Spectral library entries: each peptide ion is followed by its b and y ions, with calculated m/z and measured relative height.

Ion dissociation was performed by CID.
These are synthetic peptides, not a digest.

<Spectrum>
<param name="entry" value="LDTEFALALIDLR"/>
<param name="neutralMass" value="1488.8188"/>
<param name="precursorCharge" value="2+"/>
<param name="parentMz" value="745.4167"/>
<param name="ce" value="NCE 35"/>
<moz>229.118 288.203 330.166 403.230 407.263 459.209 516.314 516.316 606.277 629.398 631.361 677.314 688.875 700.435 790.398 813.519 861.435 884.556 974.519 1031.625 1087.603 1160.667 1202.630 1261.715 1315.714 1376.742</moz>
<h>2 39 3 60 1 8 74 74 13 79 20 27 11 100 38 45 55 37 66 27 61 3 10 4 16 1</h>
<label>"b2" "y2" "b3" "y3" "y7 2+" "b4" "y4" "y9 2+" "b5" "y5" "y11 2+" "b6" "y12 2+" "y6" "b7" "y7" "b8" "y8" "b9" "y9" "b10" "y10" "b11" "y11" "b12" "y12"</label>
</Spectrum>

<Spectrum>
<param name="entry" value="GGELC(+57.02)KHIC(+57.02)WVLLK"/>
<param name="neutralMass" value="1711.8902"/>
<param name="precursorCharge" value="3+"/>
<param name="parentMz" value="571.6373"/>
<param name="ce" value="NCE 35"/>
<moz>187.144 244.093 260.197 323.155 357.177 373.281 391.684 409.733 448.226 466.275 472.349 517.208 528.242 534.805 598.852 621.281 645.302 658.429 670.816 678.868 727.358 735.410 782.361 783.900 799.931 818.459 828.442 895.445 931.543 1055.476 1068.602 1196.697 1241.555 1340.624 1356.728 1453.708</moz>
<h>1 14 11 1 7 8 20 4 16 16 8 6 55 25 16 16 4 29 59 75 100 88 7 59 20 54 3 7 16 3 10 1 1 1 1 1</h>
<label>"y3 2+" "b3" "y2" "b6 2+" "b4" "y3" "b7 2+" "y6 2+" "b8 2+" "y7 2+" "y4" "b5" "b9 2+" "y8 2+" "y9 2+" "b10 2+" "b6" "y5" "b11 2+" "y10 2+" "b12 2+" "y11 2+" "b7" "b13 2+" "y12 2+" "y6" "y13 2+" "b8" "y7" "b9" "y8" "y9" "b10" "b11" "y10" "b12"</label>
</Spectrum>

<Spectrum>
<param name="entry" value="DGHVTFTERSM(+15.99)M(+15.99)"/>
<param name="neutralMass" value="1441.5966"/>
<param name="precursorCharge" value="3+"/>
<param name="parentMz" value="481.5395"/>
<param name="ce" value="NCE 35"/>
<moz>166.053 173.056 205.095 255.619 278.615 310.115 313.089 329.153 343.136 379.677 393.660 400.121 409.183 444.198 467.194 510.231 522.249 556.222 565.765 567.252 635.781 639.283 657.299 664.292 685.264 758.347 786.312 887.389 933.380 1034.428 1043.490</moz>
<h>12 1 1 1 2 3 4 5 3 18 18 11 5 8 11 5 18 18 13 5 2 100 12 7 20 4 7 1 1 1 1</h>
<label>"y1" "b2" "b4 2+" "b5 2+" "y4 2+" "b3" "y2" "b6 2+" "y5 2+" "b7 2+" "y6 2+" "y3" "b4" "b8 2+" "y7 2+" "b5" "b9 2+" "y4" "b10 2+" "y9 2+" "y10 2+" "b11 2+" "b6" "y11 2+" "y5" "b7" "y6" "b8" "y7" "y8" "b9"</label>
</Spectrum>

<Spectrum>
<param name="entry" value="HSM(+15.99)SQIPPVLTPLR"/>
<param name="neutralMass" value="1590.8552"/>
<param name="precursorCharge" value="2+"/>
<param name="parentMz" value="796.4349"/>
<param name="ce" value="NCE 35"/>
<moz>225.098 288.203 372.134 385.256 398.258 399.184 446.784 447.711 459.166 486.303 497.245 503.326 567.356 587.224 599.388 604.311 652.837 684.389 698.456 700.308 709.379 727.905 892.561 894.414 993.482 1005.646 1106.566 1133.704 1207.614 1220.736 1304.667 1367.771 1417.751 1454.804</moz>
<h>1 1 1 5 1 1 1 1 2 6 1 1 1 8 7 1 1 2 1 47 1 2 100 3 4 14 4 4 5 5 2 5 4 3</h>
<label>"b2" "y2" "b3" "y3" "y7 2+" "b7 2+" "y8 2+" "b8 2+" "b4" "y4" "b9 2+" "y9 2+" "y10 2+" "b5" "y5" "b11 2+" "b12 2+" "y12 2+" "y6" "b6" "b13 2+" "y13 2+" "y8" "b8" "b9" "y9" "b10" "y10" "b11" "y11" "b12" "y12" "b13" "y13"</label>
</Spectrum>

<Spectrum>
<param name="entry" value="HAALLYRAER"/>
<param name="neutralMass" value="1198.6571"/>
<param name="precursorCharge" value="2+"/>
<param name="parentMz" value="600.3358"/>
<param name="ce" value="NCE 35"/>
<moz>175.119 209.103 280.140 304.162 335.190 347.685 375.199 393.224 404.227 413.240 448.759 496.288 506.309 513.280 531.300 531.806 669.372 694.363 807.447 825.473 896.510 920.531 991.568 1025.553 1062.605</moz>
<h>17 31 17 3 1 1 14 15 1 3 4 32 17 10 20 20 14 10 12 16 6 11 18 100 8</h>
<label>"y1" "b2" "b3" "y2" "b6 2+" "y5 2+" "y3" "b4" "y6 2+" "b7 2+" "b8 2+" "y8 2+" "b5" "b9 2+" "y4" "y9 2+" "b6" "y5" "y6" "b7" "b8" "y7" "y8" "b9" "y9"</label>
</Spectrum>

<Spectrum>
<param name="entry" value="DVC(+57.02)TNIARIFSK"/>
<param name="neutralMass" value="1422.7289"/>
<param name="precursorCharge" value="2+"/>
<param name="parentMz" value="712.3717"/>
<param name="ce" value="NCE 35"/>
<moz>215.103 234.145 361.221 375.133 381.213 465.727 474.785 476.181 494.297 522.269 525.309 590.224 595.803 605.324 639.319 650.398 654.858 703.308 721.436 774.345 834.520 930.446 948.562 1043.530 1049.610 1190.599 1209.641 1277.631</moz>
<h>2 10 1 7 13 10 2 2 24 3 4 18 3 35 10 18 57 100 47 3 34 29 17 27 21 35 8 23</h>
<label>"b2" "y2" "y6 2+" "b3" "y3" "b8 2+" "y8 2+" "b4" "y4" "b9 2+" "y9 2+" "b5" "b10 2+" "y10 2+" "b11 2+" "y5" "y11 2+" "b6" "y6" "b7" "y7" "b8" "y8" "b9" "y9" "b10" "y10" "b11"</label>
</Spectrum>

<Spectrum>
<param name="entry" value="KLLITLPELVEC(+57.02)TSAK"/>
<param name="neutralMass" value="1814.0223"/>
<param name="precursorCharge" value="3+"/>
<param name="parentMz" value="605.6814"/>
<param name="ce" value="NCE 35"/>
<moz>218.150 242.186 285.205 305.182 341.747 348.155 355.270 390.273 397.689 406.230 454.794 468.354 511.336 560.871 566.260 569.402 623.821 625.392 682.486 695.303 705.407 730.887 755.931 779.539 787.429 794.371 799.447 834.966 843.971 907.455 908.582 1021.666 1036.498 1120.734 1133.551 1246.635 1249.777</moz>
<h>5 1 1 10 1 6 2 2 19 10 23 18 24 71 34 30 4 20 39 100 9 4 17 3 2 46 18 13 2 8 29 25 2 5 2 1 1</h>
<label>"y2" "b2" "b5 2+" "y3" "b6 2+" "y6 2+" "b3" "b7 2+" "y7 2+" "y4" "b8 2+" "b4" "b9 2+" "b10 2+" "y5" "b5" "y11 2+" "b11 2+" "b6" "y6" "b12 2+" "y13 2+" "b13 2+" "b7" "y14 2+" "y7" "b14 2+" "b15 2+" "y15 2+" "y8" "b8" "b9" "y9" "b10" "y10" "y11" "b11"</label>
</Spectrum>

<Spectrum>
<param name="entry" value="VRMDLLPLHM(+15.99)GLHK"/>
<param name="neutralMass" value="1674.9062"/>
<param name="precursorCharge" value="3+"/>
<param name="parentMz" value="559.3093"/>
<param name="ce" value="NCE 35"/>
<moz>194.112 199.132 251.626 256.177 284.172 301.160 308.168 364.710 369.689 387.217 397.256 413.236 426.231 454.277 469.778 474.758 502.244 538.308 587.842 601.313 611.825 615.328 640.336 645.355 696.878 710.876 728.412 738.372 765.408 825.465 851.456 938.549 948.508 1061.592 1075.608 1392.749</moz>
<h>1 1 1 1 2 1 1 3 6 1 1 7 1 3 1 35 17 100 10 7 5 14 1 1 11 1 39 11 35 1 3 8 9 1 1 1</h>
<label>"b3 2+" "y3 2+" "b4 2+" "b2" "y2" "y5 2+" "b5 2+" "b6 2+" "y6 2+" "b3" "y3" "b7 2+" "y7 2+" "y4" "b8 2+" "y8 2+" "b4" "b9 2+" "y10 2+" "y5" "b10 2+" "b5" "b11 2+" "y11 2+" "b12 2+" "y12 2+" "b6" "y6" "b13 2+" "b7" "y7" "b8" "y8" "y9" "b9" "b12"</label>
</Spectrum>

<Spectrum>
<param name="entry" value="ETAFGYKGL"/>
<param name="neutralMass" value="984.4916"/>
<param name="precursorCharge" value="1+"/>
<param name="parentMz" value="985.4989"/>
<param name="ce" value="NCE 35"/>
<moz>302.135 317.218 449.203 480.282 506.225 537.303 669.288 684.372 755.409 797.383 854.404 856.456</moz>
<h>3 35 4 21 8 42 77 60 40 36 100 41</h>
<label>"b3" "y3" "b4" "y4" "b5" "y5" "b6" "y6" "y7" "b7" "b8" "y8"</label>
</Spectrum>

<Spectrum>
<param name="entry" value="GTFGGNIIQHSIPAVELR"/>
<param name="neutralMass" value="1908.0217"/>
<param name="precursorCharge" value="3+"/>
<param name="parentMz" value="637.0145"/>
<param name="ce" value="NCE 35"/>
<moz>209.126 258.661 288.203 294.179 306.145 342.706 363.166 399.248 417.246 420.188 511.293 513.262 516.314 534.231 556.778 575.322 587.351 613.320 647.315 661.846 684.404 688.406 697.365 745.428 746.899 760.399 773.939 797.488 802.449 811.420 867.962 875.984 884.520 888.457 926.507 1021.579 1025.516 1112.548 1225.632</moz>
<h>1 1 3 1 1 28 1 1 1 1 1 1 3 2 4 1 4 88 1 1 100 1 1 1 1 1 5 1 12 1 1 7 1 1 1 1 1 1 12</h>
<label>"y3 2+" "y4 2+" "y2" "y5 2+" "b3" "y6 2+" "b4" "y7 2+" "y3" "b5" "y9 2+" "b10 2+" "y4" "b6" "b11 2+" "y10 2+" "y5" "b12 2+" "b7" "b13 2+" "y6" "y12 2+" "b14 2+" "y13 2+" "b15 2+" "b8" "y14 2+" "y7" "y15 2+" "b16 2+" "b17 2+" "y16 2+" "y8" "b9" "y17 2+" "y9" "b10" "b11" "b12"</label>
</Spectrum>

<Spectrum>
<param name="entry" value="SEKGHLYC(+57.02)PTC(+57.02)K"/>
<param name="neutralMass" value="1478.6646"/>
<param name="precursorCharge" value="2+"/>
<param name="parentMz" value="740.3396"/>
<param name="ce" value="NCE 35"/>
<moz>217.082 307.143 345.177 402.198 408.191 408.206 414.673 471.215 488.221 505.244 539.257 568.255 587.271 632.302 652.341 665.275 667.287 696.824 815.405 828.338 941.422 975.435 1072.488 1078.481 1135.502 1173.536 1263.597 1333.566</moz>
<h>1 13 4 10 6 6 1 2 5 56 31 11 3 100 49 49 28 8 54 76 53 54 2 24 58 11 3 6</h>
<label>"b2" "y2" "b3" "b4" "y3" "b7 2+" "y6 2+" "y7 2+" "b8 2+" "y4" "b5" "y9 2+" "b10 2+" "y10 2+" "b6" "y5" "b11 2+" "y11 2+" "b7" "y6" "y7" "b8" "b9" "y8" "y9" "b10" "y10" "b11"</label>
</Spectrum>

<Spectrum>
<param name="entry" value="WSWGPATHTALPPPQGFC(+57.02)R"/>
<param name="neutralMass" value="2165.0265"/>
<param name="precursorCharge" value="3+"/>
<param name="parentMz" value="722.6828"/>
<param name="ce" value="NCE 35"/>
<moz>270.123 274.119 334.153 335.150 382.679 431.205 460.198 462.212 479.732 482.218 536.274 539.240 548.254 604.796 614.272 622.316 653.322 667.298 685.309 690.846 701.849 741.370 764.351 776.888 786.357 814.404 825.414 842.915 853.925 861.404 916.449 923.416 946.965 958.456 996.465 1024.464 1071.540 1095.501 1142.578 1208.585 1243.625 1305.637 1380.684 1402.690</moz>
<h>1 2 1 1 4 13 1 2 100 1 7 4 1 10 7 2 9 5 3 12 15 1 8 1 1 2 12 3 15 13 1 1 10 26 3 1 2 2 1 29 1 1 1 1</h>
<label>"y4 2+" "b2" "y5 2+" "y2" "y6 2+" "y7 2+" "b3" "b8 2+" "y8 2+" "y3" "y9 2+" "y4" "b10 2+" "b11 2+" "b5" "y11 2+" "b12 2+" "y5" "b6" "y12 2+" "b13 2+" "y13 2+" "y6" "y14 2+" "b7" "b15 2+" "y15 2+" "b16 2+" "y16 2+" "y7" "b17 2+" "b8" "y17 2+" "y8" "b18 2+" "b9" "y9" "b10" "y10" "b11" "y11" "b12" "y12" "b13"</label>
</Spectrum>

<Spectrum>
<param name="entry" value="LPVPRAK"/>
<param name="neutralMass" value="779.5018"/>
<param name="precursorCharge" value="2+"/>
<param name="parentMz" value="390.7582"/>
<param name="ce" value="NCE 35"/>
<moz>147.113 211.144 218.150 236.156 282.187 285.690 310.213 317.705 334.216 374.251 471.304 563.366 570.372 634.404 667.425</moz>
<h>1 19 1 1 2 12 18 1 100 1 69 1 30 1 14</h>
<label>"y1" "b2" "y2" "y4 2+" "b5 2+" "y5 2+" "b3" "b6 2+" "y6 2+" "y3" "y4" "b5" "y5" "b6" "y6"</label>
</Spectrum>

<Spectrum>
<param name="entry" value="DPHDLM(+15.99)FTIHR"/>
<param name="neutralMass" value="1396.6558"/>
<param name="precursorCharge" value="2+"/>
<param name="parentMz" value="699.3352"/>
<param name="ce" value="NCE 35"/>
<moz>213.087 312.178 337.193 350.146 363.150 425.262 465.173 467.252 487.208 524.766 526.310 578.257 593.295 612.279 641.822 673.378 725.292 820.413 872.361 933.497 973.408 1048.524 1086.492 1185.583 1223.551 1282.636</moz>
<h>1 1 1 1 1 1 1 1 1 1 1 1 52 1 100 1 1 1 1 2 1 3 1 1 1 1</h>
<label>"b2" "y2" "y5 2+" "b3" "b6 2+" "y3" "b4" "y7 2+" "b8 2+" "y8 2+" "y4" "b5" "y9 2+" "b10 2+" "y10 2+" "y5" "b6" "y6" "b7" "y7" "b8" "y8" "b9" "y9" "b10" "y10"</label>
</Spectrum>